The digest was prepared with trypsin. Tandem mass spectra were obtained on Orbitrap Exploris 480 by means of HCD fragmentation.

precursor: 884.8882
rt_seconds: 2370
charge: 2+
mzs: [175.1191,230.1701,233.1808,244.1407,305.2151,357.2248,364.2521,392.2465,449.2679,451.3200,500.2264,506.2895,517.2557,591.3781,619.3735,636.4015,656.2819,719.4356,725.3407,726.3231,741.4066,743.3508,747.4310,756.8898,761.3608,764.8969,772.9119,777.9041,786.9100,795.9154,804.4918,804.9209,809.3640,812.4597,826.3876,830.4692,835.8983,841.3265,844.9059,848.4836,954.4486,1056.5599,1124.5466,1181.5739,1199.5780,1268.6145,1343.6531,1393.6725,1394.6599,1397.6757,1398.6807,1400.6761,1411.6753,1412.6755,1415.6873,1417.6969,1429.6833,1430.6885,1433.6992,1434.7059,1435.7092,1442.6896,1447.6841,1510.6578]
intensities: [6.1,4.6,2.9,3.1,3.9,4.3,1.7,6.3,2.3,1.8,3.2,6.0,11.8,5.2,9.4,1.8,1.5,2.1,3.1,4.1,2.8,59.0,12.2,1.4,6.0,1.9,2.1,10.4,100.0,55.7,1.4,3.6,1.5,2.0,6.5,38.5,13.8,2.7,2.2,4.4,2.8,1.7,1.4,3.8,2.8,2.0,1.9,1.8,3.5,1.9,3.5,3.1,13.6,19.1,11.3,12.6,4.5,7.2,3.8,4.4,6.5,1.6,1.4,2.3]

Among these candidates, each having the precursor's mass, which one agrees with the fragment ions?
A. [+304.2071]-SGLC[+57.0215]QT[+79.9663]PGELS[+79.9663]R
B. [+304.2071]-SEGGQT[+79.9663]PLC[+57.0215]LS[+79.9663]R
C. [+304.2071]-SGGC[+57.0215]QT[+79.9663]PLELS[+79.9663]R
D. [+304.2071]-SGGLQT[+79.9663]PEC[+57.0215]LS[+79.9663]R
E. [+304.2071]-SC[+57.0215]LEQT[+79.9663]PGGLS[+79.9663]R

Answer: D, [+304.2071]-SGGLQT[+79.9663]PEC[+57.0215]LS[+79.9663]R.

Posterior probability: 0.99
Identified fragments: y1 (175.12), y2-H3PO4 (244.14), tag ion (305.22), y3-H3PO4 (357.22), a1 (364.25), b1 (392.25), b2 (449.27), b3 (506.29), y4-H3PO4 (517.26), a4 (591.38), b4 (619.37), a5 (719.44), y6-H3PO4 (743.35), b5 (747.43), b6-H3PO4 (830.47), precursor-H3PO4++ (835.90), y6 (841.33), b8-H3PO4 (1056.56)